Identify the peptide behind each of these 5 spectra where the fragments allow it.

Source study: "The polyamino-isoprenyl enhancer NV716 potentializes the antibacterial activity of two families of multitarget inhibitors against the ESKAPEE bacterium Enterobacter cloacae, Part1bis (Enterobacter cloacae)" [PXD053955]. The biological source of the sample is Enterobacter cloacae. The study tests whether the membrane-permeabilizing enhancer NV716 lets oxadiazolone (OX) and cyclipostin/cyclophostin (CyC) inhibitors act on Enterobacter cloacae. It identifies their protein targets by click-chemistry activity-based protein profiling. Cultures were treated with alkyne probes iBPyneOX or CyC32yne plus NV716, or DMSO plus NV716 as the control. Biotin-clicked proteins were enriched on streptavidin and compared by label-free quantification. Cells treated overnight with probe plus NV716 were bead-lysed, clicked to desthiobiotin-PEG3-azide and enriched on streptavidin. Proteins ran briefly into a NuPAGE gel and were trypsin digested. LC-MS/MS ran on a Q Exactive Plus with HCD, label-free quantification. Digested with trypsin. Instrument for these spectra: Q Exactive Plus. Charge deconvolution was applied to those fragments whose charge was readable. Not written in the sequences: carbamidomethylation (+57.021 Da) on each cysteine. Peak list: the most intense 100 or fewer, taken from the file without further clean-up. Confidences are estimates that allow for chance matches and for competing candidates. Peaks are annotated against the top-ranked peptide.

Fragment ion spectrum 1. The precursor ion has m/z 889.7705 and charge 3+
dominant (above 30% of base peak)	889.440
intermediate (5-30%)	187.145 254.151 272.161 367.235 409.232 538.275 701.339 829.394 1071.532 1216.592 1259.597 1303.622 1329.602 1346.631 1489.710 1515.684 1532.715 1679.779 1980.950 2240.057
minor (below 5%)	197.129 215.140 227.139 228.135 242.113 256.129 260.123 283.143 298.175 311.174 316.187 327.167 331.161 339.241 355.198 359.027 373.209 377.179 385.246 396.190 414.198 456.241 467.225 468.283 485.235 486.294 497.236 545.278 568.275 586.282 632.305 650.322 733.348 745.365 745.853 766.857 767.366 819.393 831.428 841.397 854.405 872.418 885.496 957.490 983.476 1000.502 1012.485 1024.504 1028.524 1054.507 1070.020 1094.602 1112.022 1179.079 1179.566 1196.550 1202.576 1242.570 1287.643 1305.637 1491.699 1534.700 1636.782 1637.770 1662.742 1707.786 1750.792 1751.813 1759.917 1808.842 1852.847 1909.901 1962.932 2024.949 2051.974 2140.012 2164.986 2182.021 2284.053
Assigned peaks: no assignments
Rank 1: not identified

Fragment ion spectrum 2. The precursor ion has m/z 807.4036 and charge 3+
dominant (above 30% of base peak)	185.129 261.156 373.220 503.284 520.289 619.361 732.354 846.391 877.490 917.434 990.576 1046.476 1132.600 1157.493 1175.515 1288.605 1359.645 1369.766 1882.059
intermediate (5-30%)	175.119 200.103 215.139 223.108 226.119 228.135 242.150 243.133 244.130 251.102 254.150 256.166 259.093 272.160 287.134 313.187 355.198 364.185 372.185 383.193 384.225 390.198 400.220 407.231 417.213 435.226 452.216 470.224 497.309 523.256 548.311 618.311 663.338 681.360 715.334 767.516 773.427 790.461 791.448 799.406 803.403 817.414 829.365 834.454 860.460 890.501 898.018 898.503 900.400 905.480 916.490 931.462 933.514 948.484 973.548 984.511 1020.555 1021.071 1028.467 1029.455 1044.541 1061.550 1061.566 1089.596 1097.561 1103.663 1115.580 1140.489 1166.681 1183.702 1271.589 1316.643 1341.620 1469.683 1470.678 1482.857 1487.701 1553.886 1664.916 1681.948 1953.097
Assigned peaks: no assignments
Rank 1: unidentified

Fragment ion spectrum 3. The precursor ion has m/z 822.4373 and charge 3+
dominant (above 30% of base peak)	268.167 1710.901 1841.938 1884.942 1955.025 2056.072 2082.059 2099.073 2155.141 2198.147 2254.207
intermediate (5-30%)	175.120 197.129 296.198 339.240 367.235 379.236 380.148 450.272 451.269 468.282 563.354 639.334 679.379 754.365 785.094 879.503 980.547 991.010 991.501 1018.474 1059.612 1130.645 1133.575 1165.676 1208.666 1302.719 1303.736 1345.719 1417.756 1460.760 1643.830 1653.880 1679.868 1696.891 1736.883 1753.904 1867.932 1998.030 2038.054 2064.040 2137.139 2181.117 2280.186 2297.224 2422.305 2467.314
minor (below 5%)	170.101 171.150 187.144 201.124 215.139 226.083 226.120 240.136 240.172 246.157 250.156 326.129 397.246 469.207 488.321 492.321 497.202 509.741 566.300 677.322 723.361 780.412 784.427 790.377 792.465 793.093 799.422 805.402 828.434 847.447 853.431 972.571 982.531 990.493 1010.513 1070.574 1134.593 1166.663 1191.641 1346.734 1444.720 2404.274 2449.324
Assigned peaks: y1+ 175.12 | y3+ 451.27 | y4+ 566.30 | y5+ 679.38 | y6+ 792.47 | y7+ 879.50 | y8+ 980.55 | y10+ 1208.67 | y11+ 1345.72 | y12+ 1460.76 | y13++ 780.41 | y14+ 1696.89 | y15+ 1753.90 | y16+ 1884.94 | y17+ 1998.03 | y18+ 2099.07 | y19+ 2198.15 | y20+ 2297.22 | b3+ 268.17 | b4+ 367.24 | b5+ 468.28 | y10-NH3+ 1191.64 | y14-NH3+ 1679.87 | y15-NH3+ 1736.88 | y16-NH3+ 1867.93 | y17-NH3++ 991.01 | y18-NH3+ 2082.06 | y19-NH3+ 2181.12 | y20-NH3+ 2280.19 | b3-H2O+ 250.16 | b5-H2O+ 450.27 | b6-H2O+ 563.35 | b16-H2O++ 828.43 | a3+ 240.17 | a4+ 339.24 | internal TI-CO 187.14 | internal PV 197.13 | internal VT 201.12 | internal TI 215.14 | internal PVV 296.20 | internal MGH 326.13 | internal PVVT 397.25 | y11+ isotope 1346.73
Rank 1: APVVTIMGHVDHGK[Carbamyl]TSLLDYIR - 75%

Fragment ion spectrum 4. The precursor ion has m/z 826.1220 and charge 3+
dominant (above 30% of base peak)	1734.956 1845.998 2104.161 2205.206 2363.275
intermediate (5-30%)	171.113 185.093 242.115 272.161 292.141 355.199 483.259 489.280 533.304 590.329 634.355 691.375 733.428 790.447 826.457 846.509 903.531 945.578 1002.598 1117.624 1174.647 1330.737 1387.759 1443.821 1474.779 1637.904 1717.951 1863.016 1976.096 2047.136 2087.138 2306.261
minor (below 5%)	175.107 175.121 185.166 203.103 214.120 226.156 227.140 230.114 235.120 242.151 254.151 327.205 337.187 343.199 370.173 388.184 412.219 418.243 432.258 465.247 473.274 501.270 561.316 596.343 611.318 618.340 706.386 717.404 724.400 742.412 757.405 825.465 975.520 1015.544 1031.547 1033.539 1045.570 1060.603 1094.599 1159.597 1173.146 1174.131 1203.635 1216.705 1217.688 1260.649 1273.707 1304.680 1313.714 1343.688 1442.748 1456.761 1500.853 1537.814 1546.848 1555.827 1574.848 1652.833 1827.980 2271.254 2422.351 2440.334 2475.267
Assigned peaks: no assignments
Rank 1: unidentified

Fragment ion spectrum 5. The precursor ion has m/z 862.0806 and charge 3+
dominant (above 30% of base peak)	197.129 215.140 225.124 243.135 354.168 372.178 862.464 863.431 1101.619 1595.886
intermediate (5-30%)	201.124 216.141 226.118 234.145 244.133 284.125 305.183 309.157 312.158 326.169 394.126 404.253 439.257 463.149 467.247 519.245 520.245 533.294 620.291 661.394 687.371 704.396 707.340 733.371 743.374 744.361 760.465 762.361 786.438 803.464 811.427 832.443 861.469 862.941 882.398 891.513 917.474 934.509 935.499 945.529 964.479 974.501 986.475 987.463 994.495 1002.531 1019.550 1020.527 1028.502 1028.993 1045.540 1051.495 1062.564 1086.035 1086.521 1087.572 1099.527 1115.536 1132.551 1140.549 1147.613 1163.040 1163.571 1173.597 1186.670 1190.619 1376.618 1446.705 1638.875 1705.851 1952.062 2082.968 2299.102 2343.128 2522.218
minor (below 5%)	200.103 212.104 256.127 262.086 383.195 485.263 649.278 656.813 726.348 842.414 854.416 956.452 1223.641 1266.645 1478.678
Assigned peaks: y2+ 234.15 | y3+ 305.18 | y4+ 404.25 | y5+ 533.29 | y6+ 704.40 | y7+ 803.46 | y8+ 934.51 | y9+ 1062.56 | y11+ 1190.62 | y13++ 726.35 | b2+ 243.14 | b3+ 372.18 | b4+ 485.26 | y6-NH3+ 687.37 | y7-NH3+ 786.44 | y8-NH3+ 917.47 | y9-NH3+ 1045.54 | y11-NH3+ 1173.60 | y18-NH3+ 2082.97 | y20-NH3++ 1163.04 | b2-H2O+ 225.12 | b3-H2O+ 354.17 | b4-H2O+ 467.25 | b8-NH3+ 987.46 | b9-H2O+ 1115.54 | b11-H2O+ 1376.62 | a2+ 215.14 | internal AQ 200.10 | internal NM[Oxidation] 262.09 | internal EDKF 520.25 | a2+ isotope 216.14
Rank 1: EIELEDKFENM[Oxidation]GAQMVK[Carbamyl]EVASK - 90%
Formula: C109H178N28O40S2 | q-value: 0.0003